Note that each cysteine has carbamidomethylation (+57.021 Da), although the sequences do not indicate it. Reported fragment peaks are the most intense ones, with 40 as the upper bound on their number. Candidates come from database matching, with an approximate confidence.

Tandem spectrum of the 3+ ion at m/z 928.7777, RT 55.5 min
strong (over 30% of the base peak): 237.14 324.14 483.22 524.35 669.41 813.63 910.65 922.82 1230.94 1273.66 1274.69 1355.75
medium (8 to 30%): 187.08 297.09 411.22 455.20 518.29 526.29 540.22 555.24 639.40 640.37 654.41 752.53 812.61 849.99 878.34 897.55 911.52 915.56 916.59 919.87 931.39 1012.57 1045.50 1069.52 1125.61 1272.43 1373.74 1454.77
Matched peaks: 518.29 (y_4), 654.41 (y_5 +K(+8.01)), 897.55 (y_7 +QD), 1012.57 (y_8 +D), 1125.61 (y_9 +I), 1355.75 (y_11 +TE), 1454.77 (y_12 +V), 540.22 (y_13+++ +Y), 1230.94 (y_21++), 1274.69 (y_22++ +S), 237.14 (b_2 +VH), 324.14 (b_3 +S), 922.82 (p-H2O+++)
Match: VHSPSGALEECYVTEIDQDK(+8.01)YAVR(+10.01)
Certainty: 90%
Modified residues: a heavy SILAC label on K20 and a heavy SILAC label on R24; Explained intensity: 39%; Backbone bonds with an ion: 10 of 23; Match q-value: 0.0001; Protein match: Filamin-A (FLNA, P21333); Neutral mass: 2783.311 Da

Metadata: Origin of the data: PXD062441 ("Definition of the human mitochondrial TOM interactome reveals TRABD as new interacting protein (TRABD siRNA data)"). The sample was sourced from Homo sapiens. Conditions of this sample: strain: HEK293 Flp-In T-REx; material: whole cell lysate; medium: SILAC DMEM high glucose with 10% dialyzed FBS; time: 72 h after siRNA transfection; silac mix: TRABD siRNA versus non-targeting siRNA. For digestion, trypsin was used. Note that the data were acquired on Orbitrap Ascend with HCD fragmentation. MS2 resolution: low (0.5 m/z tolerance).